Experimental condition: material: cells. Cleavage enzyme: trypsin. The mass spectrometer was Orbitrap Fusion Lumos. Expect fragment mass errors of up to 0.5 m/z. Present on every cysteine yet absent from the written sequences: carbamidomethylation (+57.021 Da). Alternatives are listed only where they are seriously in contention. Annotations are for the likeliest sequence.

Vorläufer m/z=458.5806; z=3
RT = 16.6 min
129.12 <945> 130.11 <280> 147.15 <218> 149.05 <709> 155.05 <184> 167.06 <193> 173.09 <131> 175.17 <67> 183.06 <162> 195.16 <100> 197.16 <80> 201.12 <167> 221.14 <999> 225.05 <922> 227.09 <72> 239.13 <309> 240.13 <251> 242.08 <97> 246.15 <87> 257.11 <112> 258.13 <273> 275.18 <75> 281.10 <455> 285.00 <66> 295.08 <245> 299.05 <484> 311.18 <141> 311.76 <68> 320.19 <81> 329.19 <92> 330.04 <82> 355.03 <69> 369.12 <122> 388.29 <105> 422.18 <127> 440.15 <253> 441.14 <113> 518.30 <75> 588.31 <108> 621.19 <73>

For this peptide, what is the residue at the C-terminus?
Lysine, K.

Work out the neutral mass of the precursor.
The neutral mass is 1372.720 Da, from (m/z − 1.00728) × 3.

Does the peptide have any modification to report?
No, nothing to report.

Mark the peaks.
y1-H2O = 129.12; y1 = 147.15; a2 = 173.09; b2-H2O = 183.06; b2 = 201.12; y2-NH3 = 258.13; y2 = 275.18; b3-H2O = 311.18; b3 or b6++ = 329.19; y3 = 388.29; b4-H2O = 440.15; y5 = 588.31

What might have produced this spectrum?
EAKEKAEAELQK
Chance of being right: 99%
Alternatives: none

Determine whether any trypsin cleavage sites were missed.
The missed-cleavage count is 2, with no cut after K3 and K5.